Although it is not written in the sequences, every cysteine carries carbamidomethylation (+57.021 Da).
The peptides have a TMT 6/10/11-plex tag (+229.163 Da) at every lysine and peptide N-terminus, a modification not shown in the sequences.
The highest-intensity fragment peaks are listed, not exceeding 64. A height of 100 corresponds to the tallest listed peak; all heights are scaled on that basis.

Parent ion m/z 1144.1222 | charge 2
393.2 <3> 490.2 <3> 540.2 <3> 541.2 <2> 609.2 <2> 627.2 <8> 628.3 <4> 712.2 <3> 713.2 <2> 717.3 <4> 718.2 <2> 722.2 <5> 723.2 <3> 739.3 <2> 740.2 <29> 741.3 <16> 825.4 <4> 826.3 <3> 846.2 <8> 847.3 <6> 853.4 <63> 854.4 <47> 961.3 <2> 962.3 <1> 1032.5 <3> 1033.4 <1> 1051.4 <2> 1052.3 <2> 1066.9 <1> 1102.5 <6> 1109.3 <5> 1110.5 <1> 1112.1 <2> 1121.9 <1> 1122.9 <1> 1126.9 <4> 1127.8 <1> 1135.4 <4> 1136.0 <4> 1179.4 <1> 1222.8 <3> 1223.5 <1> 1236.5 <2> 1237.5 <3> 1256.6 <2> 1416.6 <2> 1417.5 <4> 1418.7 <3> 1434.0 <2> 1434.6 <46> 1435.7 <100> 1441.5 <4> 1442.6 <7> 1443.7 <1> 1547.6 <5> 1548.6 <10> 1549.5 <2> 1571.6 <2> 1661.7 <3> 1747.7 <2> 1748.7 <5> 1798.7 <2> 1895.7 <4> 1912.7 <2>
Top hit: YFSLIPTGFADENINK, probability 99%
PTMs: only the fixed ones
Molecular formula: C101[13C]8H165N21[15N]2O30
Calculated mass: 2286.2302 Da
Error: -0.1 ppm
Organism: Mus musculus
Measured neutral mass: 2286.230 Da
Stretches of unproven order: P6-T7, G8-F9, N13-I14, N15-K16
Peaks accounted for: {"853.4": "b5", "1434.6": "y11", "740.2": "b4", "741.3": "b4 isotope", "846.2": "y5", "627.2": "b3", "722.2": "b4-H2O", "1547.6": "y12", "1441.5": "b11", "825.4": "a5", "628.3": "b3 isotope", "1417.5": "y11-NH3", "717.3": "y4", "540.2": "b2", "1418.7": "y11-NH3 isotope", "1237.5": "b9-H2O", "393.2": "b1", "1032.5": "y7", "490.2": "y2", "1236.5": "y9", "1416.6": "y11-H2O", "961.3": "y6", "1051.4": "b7", "609.2": "b3-H2O", "541.2": "b2 isotope", "962.3": "y6 isotope"}

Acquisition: The biological source of the sample is Mus musculus. Protein cleavage by trypsin. MS2 fragmentation method: CID. Fragments were measured at unit resolution, so match them within 0.5 m/z.